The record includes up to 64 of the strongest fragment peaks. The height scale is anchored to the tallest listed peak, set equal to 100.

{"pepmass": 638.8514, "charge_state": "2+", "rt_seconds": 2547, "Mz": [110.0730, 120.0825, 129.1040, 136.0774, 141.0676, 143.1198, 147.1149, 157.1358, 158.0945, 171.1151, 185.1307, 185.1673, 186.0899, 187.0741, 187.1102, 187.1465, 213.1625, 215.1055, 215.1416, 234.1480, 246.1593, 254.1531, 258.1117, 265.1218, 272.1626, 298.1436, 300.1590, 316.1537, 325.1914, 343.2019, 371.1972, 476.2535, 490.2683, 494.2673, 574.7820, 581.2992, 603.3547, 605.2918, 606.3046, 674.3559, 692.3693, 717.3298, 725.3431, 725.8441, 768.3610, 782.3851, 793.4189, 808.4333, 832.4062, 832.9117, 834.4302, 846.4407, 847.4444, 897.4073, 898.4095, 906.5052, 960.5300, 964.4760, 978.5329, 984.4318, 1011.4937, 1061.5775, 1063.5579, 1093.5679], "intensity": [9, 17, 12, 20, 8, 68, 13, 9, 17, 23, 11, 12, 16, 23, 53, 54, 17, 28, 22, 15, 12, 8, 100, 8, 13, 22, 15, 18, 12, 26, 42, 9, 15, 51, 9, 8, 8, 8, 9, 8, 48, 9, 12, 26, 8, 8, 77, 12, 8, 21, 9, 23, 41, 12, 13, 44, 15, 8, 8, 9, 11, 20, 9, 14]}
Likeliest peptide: ADALITPTPYSK
Confidence: very high, 99%
PTMs: none; Monoisotopic mass: 1275.6711 Da; Mass error: +13.4 ppm; Share of listed intensity explained: 38%; Cleavages seen: 8 of 11
Matched peaks: 129.1040: y1-H2O, 136.0774: imm(Y), 147.1149: y1, 187.0741: b2, 234.1480: y2, 258.1117: b3, 300.1590: int. DAL, 343.2019: a4, 371.1972: b4, 476.2535: y4-H2O, 494.2673: y4, 674.3559: y6-H2O, 692.3693: y6, 793.4189: y7, 906.5052: y8
Apparently also in the isolation window: NADGINLAAEYK (2+, m/z 639.83): 186.0899: b2, 581.2992: y5, 808.4333: y7, 978.5329: y9, 1093.5679: y10

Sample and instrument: Recorded for this sample: material: bacterial cells; medium: meat simulation medium; time: exponential growth phase. The protease used was trypsin. MS instrument: Q Exactive HF-X | fragmentation: HCD.